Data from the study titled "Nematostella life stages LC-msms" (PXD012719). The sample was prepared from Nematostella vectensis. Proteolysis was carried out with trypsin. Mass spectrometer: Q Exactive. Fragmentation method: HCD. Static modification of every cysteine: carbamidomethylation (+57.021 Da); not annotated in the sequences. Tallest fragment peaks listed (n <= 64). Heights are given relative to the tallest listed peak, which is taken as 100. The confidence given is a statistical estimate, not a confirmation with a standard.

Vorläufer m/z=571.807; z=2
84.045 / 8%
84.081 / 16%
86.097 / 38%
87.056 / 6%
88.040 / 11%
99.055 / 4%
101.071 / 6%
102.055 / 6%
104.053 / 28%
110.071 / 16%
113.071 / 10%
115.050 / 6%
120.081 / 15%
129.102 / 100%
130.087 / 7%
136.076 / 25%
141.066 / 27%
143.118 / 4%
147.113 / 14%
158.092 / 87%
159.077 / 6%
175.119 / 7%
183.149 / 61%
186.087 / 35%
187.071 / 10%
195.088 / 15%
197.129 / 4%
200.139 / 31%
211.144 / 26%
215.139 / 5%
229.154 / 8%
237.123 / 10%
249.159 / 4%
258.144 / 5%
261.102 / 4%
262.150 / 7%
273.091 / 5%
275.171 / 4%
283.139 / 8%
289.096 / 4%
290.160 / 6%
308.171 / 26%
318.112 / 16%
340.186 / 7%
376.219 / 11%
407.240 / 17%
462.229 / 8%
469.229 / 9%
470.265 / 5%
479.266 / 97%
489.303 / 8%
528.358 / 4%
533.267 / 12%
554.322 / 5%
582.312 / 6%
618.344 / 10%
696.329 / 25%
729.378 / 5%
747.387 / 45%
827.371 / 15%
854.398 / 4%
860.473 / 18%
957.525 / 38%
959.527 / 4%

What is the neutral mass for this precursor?
The expression (m/z − 1.00728) × 2 evaluates to 1141.599 Da.

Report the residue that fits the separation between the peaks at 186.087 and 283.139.
The gap amounts to 97.052; the matching residue is proline (P) at residue mass 97.053.

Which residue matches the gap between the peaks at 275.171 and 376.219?
Peak-to-peak difference 101.048; matches threonine (T), residue mass 101.048.

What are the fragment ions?
84.05 → Imm-E-H2O
84.08 → Imm-K-NH3
86.10 → Imm-L/I
87.06 → a1
101.07 → Imm-Q
102.06 → Imm-E
129.10 → y1-H2O
130.09 → y1-NH3
147.11 → y1
158.09 → a2
183.15 → internal PI-CO
186.09 → b2
197.13 → internal LT-H2O
211.14 → internal PI
215.14 → internal LT
258.14 → y2-NH3
275.17 → y2
283.14 → b3
340.19 → internal PIE
376.22 → y3
469.23 → internal PIEE
470.27 → y8-H2O++
479.27 → y8++
489.30 → y4
582.31 → internal PIEEL
618.34 → y5
729.38 → y6-H2O
747.39 → y6
860.47 → y7
957.53 → y8

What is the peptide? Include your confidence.
NAPIEELTQK
Confidence: 0.99
Likely interfering peptide: DAMMYAAESR (2+, m/z 572.74): y1 175.12, b2 187.07, y2 262.15, b3 318.11, y4 462.23, y5 533.27, y6 696.33, y7 827.37